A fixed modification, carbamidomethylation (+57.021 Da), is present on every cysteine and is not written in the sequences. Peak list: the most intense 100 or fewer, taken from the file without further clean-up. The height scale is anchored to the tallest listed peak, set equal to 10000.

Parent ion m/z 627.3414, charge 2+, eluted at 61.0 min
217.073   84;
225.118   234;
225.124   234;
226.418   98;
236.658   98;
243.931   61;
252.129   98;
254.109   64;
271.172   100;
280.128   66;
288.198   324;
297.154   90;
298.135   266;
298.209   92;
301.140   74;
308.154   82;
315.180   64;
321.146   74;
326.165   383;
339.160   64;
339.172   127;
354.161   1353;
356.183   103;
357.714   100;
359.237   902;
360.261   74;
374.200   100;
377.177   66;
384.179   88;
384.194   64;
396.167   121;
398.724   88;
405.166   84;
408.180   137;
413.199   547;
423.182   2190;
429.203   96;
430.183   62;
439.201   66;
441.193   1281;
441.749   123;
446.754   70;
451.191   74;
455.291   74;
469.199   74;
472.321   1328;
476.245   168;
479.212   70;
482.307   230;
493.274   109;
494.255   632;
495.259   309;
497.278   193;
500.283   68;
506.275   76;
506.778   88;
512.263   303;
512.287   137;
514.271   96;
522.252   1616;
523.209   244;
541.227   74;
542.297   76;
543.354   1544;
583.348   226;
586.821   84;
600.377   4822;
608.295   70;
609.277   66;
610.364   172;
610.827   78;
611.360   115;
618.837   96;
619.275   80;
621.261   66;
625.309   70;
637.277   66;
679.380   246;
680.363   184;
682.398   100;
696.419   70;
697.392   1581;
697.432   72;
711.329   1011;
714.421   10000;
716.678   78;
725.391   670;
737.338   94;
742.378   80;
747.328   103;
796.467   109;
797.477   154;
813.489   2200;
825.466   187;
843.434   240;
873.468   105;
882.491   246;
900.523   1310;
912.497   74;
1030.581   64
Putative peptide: (pyro)-QIESVNGALALR (99%)
PTMs: cyclisation to pyroglutamate on the N-terminus
Elemental formula: C54H92N16O18
Share of listed intensity explained: 79%
Backbone bonds with an ion: 9 of 11
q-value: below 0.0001
Order not shown by the fragments: Q1-I2, L11-R12
Fragment assignments:
288.198 y2
359.237 y3
472.321 y4
543.354 y5
600.377 y6
714.421 y7
357.714 y7++
813.489 y8
900.523 y9
225.124 b2
354.161 b3
441.193 b4
711.329 b7
271.172 y2-NH3
455.291 y4-NH3
583.348 y6-NH3
697.392 y7-NH3
796.467 y8-NH3
882.491 y9-H2O
506.275 y10-H2O++
506.778 y10-NH3++
423.182 b4-H2O
522.252 b5-H2O
637.277 b6-NH3
326.165 a3
413.199 a4
618.837 p-NH3++
298.209 int. LAL

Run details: Proteolysis was carried out with trypsin.